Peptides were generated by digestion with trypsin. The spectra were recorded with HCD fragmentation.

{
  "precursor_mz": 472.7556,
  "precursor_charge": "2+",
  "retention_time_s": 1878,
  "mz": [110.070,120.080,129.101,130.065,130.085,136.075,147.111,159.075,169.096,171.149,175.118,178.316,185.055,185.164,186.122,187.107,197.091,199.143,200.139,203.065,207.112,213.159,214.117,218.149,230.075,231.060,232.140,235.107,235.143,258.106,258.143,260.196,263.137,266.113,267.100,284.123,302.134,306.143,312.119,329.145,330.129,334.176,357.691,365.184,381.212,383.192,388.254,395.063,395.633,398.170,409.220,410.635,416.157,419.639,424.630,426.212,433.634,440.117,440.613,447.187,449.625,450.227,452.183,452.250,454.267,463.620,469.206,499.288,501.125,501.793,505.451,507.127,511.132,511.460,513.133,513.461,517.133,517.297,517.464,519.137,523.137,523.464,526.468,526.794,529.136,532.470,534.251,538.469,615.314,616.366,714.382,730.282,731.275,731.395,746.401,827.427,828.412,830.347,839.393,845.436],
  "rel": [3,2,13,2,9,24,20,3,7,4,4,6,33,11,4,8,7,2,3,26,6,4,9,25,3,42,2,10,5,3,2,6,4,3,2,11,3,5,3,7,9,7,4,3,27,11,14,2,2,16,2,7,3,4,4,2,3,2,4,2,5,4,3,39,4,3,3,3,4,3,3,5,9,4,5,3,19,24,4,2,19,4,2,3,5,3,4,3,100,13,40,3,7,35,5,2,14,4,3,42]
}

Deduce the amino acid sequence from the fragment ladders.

The precursor ion (m/z 472.7556, charge 2+) has a neutral mass of 943.497 Da.

y ladder as read from the C-terminus, with water plus a proton (19.018) as the base:
y1 147.111: +128.093 = K
y2 260.196: +113.085 = L/I
y(n) 388.254: +128.058 = possibly Q, or A + G
y(n) 517.297: +129.043 = E
y(n) 616.366: +99.069 = V
y(n) 731.395: +115.029 = D
y(n) 845.436: +114.041 = N
Interval from the last y ion to the full peptide (MH+): 99.07 = V

Beginning at a proton (1.007), read the b ions from the N-terminus:
b2 214.117: +213.110 = possibly G + R, or N + V
b3 329.145: +115.028 = D

These singly charged ions give only part of the sequence: VNDVE<gap 128.058>LK. I and L are not distinguished.

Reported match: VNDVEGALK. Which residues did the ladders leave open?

Gap 128.058 -> GA (128.059)
Calculated mass 943.497 Da; observed 943.497 Da.

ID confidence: 0.99
What each peak is:
147.111  y1
260.196  y2
388.254  y4
517.297  y5
616.366  y6
731.395  y7
845.436  y8
214.117  b2
329.145  b3
129.101  y1-H2O
130.085  y1-NH3
499.288  y5-H2O
357.691  y7-NH3++
827.427  y8-H2O
828.412  y8-NH3
197.091  b2-NH3
312.119  b3-NH3
186.122  a2
258.106  internal EGA
Another precursor seems to contribute: DDVYAYAK, charge 2, m/z 472.72; its peaks: y2 218.149, b2 231.060, b3 330.129, y3 381.212, y4 452.250, y5 615.314, y6 714.382